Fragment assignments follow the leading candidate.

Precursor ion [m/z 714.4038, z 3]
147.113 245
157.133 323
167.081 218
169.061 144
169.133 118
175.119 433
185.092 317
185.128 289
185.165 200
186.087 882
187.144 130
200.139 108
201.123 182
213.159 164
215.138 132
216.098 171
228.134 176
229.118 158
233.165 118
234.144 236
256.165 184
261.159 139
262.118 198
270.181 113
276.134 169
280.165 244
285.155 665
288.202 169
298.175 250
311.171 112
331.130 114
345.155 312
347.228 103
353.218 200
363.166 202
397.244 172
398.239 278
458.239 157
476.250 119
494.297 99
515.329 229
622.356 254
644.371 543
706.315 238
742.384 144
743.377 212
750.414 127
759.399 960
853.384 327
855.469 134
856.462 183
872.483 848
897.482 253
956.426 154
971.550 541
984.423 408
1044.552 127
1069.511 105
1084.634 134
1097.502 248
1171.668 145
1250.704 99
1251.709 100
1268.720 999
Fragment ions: {"y1 +R": 175.12, "y2 +L": 288.20, "y4 +NL": 515.33, "y5 +E": 644.37, "y6 +D": 759.40, "y7 +L": 872.48, "y8 +V": 971.55, "y9 +I": 1084.63, "y10 +S": 1171.67, "y11 +P": 1268.72, "b2 +AN": 186.09, "b3 +V": 285.16, "b4 +I": 398.24, "y11-H2O": 1250.70, "b2-NH3": 169.06, "b7-H2O": 742.38, "b7-NH3": 743.38, "b8-H2O": 855.47, "b8-NH3": 856.46, "b12-H2O": 1251.71, "internal PS-H2O": 167.08, "internal PS": 185.09, "internal VI-CO": 185.17, "internal TI-CO": 187.14, "internal NL-CO": 200.14, "internal SI": 201.12, "internal VI": 213.16, "internal TI": 215.14, "internal NT": 216.10, "internal NL": 228.13, "internal LD": 229.12, "internal IF-CO": 233.17, "internal IF": 261.16, "internal FN": 262.12, "internal IPS-H2O": 280.17, "internal IPS": 298.18, "internal FNT-H2O": 345.16, "internal FNT": 363.17, "internal PSIV": 397.24, "internal IFNT": 476.25}
Assignment: ANVIFNTIPSIVLDENLLR
Confidence: secure
Mods: none
Elemental formula: C97H161N25O29
Calculated mass: 2140.1892 Da
Matched intensity: 71%
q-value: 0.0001
Source protein: Dipicolinate synthase subunit A (Cthe_0420, A3DCH9)
Residues: 210-228
Measured neutral mass: 2140.190 Da
Stretches of unproven order: A1-N2, F5-I8, N16-L17

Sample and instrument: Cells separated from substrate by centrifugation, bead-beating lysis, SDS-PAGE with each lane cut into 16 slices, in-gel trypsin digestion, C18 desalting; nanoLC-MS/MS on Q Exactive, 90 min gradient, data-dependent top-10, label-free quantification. Experimental condition: organism: SEM1b microbial consortium (Ruminiclostridium thermocellum, Coprothermobacter proteolyticus, Methanothermobacter thermautotrophicus and others); material: cells from culture; medium: spruce cellulose medium; time: 13 h. Digested with trypsin. Peptides were fragmented with HCD and the spectra were recorded on Q Exactive.